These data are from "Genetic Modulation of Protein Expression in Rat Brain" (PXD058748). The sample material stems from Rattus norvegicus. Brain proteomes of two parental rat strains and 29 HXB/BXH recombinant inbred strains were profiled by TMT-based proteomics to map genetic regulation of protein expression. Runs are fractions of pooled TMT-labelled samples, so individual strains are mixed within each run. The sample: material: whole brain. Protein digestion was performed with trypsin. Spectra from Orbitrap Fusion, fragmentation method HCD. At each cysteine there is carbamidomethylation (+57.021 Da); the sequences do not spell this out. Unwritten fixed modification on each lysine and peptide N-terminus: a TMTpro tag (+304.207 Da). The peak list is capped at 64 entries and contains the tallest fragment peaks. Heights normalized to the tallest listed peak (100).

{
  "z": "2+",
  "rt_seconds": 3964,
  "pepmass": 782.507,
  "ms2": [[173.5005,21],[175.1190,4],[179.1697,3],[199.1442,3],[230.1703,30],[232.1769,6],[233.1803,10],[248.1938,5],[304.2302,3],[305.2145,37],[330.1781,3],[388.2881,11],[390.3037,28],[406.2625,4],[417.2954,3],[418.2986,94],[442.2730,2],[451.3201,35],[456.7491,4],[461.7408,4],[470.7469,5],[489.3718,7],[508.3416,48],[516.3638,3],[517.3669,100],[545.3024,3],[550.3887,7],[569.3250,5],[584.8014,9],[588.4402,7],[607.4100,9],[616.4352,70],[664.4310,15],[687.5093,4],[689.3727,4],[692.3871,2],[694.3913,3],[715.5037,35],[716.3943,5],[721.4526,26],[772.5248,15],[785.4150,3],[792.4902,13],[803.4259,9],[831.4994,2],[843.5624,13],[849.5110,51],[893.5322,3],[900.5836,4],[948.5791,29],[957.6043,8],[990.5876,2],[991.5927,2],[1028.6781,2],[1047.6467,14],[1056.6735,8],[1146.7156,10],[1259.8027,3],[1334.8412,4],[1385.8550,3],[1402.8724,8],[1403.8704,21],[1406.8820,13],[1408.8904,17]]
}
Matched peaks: 451.3201 y(1) +K, 508.3416 y(2) +G, 607.4100 y(3) +V, 664.4310 y(4) +G, 721.4526 y(5) +G, 792.4902 y(6) +A, 849.5110 y(7) +G, 948.5791 y(8) +V, 1047.6467 y(9) +V, 1146.7156 y(10) +V, 418.2986 b(1) +L, 517.3669 b(2) +V, 616.4352 b(3) +V, 715.5037 b(4) +V, 772.5248 b(5) +G, 843.5624 b(6) +A, 900.5836 b(7) +G, 957.6043 b(8) +G, 1056.6735 b(9) +V, 390.3037 a(1), 489.3718 a(2), 588.4402 a(3), 687.5093 a(4), 1028.6781 a(9), 199.1442 int. VV, 305.2145 intact tag
First choice: LVVVGAGGVGK
ID confidence: near certain, 99%
Modified residues: only the fixed ones
Chemical formula: C59[13C]14H128N14[15N]4O18
Calculated mass: 1563.0005 Da
Cleavages seen: 10 of 10
Residues whose order the peaks leave open: none